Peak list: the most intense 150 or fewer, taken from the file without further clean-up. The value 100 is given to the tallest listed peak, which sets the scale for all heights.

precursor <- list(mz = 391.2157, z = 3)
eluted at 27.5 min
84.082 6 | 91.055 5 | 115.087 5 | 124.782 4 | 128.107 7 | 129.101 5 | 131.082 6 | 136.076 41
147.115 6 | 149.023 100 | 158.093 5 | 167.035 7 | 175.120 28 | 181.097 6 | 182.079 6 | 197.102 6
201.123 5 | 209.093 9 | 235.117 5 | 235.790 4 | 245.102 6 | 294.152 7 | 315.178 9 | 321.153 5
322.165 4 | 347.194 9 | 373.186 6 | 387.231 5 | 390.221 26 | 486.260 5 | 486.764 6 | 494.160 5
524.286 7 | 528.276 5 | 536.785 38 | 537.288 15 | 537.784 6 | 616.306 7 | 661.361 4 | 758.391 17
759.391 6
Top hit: VTGRPHSVYR (0.99)
Modifications: none
Chemical formula: C51H82N18O14
Calculated mass: 1170.6258 Da
Precursor mass error: -0.4 ppm
Bond coverage: 5 of 9
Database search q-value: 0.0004
Source protein: Small ribosomal subunit protein uS14 (rpsN, P66419)
Organism: Streptococcus pneumoniae
Observed mass: 1170.625 Da
Residues whose order the peaks leave open: G3-R4, P5-H6, S7-Y9
Peak annotations: 136.076: Imm-Y, 158.093: y1-NH3, 175.120: y1, 201.123: b2, 315.178: internal TGR, 321.153: y2-NH3, 322.165: y5-H2O++, 486.260: y8++, 524.286: y4, 528.276: y9-NH3++, 536.785: y9++, 537.288: y9++ 13C, 758.391: y6, 759.391: y6 13C

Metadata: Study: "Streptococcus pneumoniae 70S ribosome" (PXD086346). Source organism: Streptococcus pneumoniae TIGR4. Sample details: strain: TIGR4; material: purified 70S ribosome; extract: in-gel trypsin digest, three gel slices. The sample was digested using trypsin. Measured on Q Exactive HF.